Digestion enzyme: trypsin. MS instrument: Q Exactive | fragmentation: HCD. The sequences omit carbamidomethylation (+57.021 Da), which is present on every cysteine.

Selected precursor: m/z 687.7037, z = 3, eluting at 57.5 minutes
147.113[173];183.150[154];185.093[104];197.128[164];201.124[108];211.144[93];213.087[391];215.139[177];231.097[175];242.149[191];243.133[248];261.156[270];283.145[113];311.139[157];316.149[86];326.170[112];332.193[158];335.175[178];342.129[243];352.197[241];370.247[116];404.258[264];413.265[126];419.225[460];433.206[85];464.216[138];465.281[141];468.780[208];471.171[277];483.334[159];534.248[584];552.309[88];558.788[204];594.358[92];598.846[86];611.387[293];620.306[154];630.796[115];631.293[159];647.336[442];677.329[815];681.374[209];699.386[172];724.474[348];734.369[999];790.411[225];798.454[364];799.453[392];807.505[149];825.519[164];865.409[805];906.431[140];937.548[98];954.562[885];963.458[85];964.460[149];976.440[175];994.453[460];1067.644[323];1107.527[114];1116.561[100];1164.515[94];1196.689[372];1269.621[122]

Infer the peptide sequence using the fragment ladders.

With m/z 687.7037 and charge 3+, the precursor has a neutral mass of 2060.089 Da.

y ladder from the C-terminus, baseline water + proton = 19.018:
y1 147.113: +128.095 = K
y2 261.156: +114.043 = N
y3 332.193: +71.037 = A
y4 419.225: +87.032 = S
y5 534.248: +115.023 = D
y6 647.336: +113.088 = L/I
y7 734.369: +87.033 = S
y8 865.409: +131.040 = M
y9 994.453: +129.044 = E
y10 1107.527: +113.074 = L/I
Gap between the last y ion and the whole peptide (MH+): 953.57 = an unread stretch

From a start of one proton (1.007), the b ions read from the N-terminal end:
b 370.247: +369.240 = an unread stretch
b 483.334: +113.087 = L/I
b 611.387: +128.053 = Q
b 724.474: +113.087 = L/I
b 825.519: +101.045 = T
b 954.562: +129.043 = E
b 1067.644: +113.082 = L/I
b 1196.689: +129.045 = E

From these steps alone: [369.240]LQLTELEMSLDSANK. I and L are not distinguished.

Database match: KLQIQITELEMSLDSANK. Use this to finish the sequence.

KLQ accounts for the 369.240 gap (calc. 369.238).
The peptide's calculated mass is 2060.082 Da.

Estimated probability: 0.99
Peak annotations: {"y1": 147.113, "int SL": 201.124, "int TE-H2O": 213.087, "int TE": 231.097, "int LQ": 242.149, "int EL": 243.133, "y2": 261.156, "int SLD": 316.149, "y3": 332.193, "b3": 370.247, "b7-H2O++": 404.258, "b7++": 413.265, "y4": 419.225, "y8++": 433.206, "b8-H2O++": 468.780, "b4": 483.334, "y5": 534.248, "b5-NH3": 594.358, "b10++": 598.846, "b5": 611.387, "y6": 647.336, "b6": 724.474, "y7": 734.369, "b7-H2O": 807.505, "b7": 825.519, "y8": 865.409, "b8": 954.562, "y9-H2O": 976.440, "y9": 994.453, "b9": 1067.644, "y10": 1107.527, "b10": 1196.689}
Probably co-isolated: TIHISFVPDEEIGGVEGMK, charge 3, m/z 686.68; its peaks: b2 215.139, y3 335.175, b3 352.197, y4 464.216, b4 465.281, y6 620.306, y7 677.329, b6 699.386, y8 790.411, b7 798.454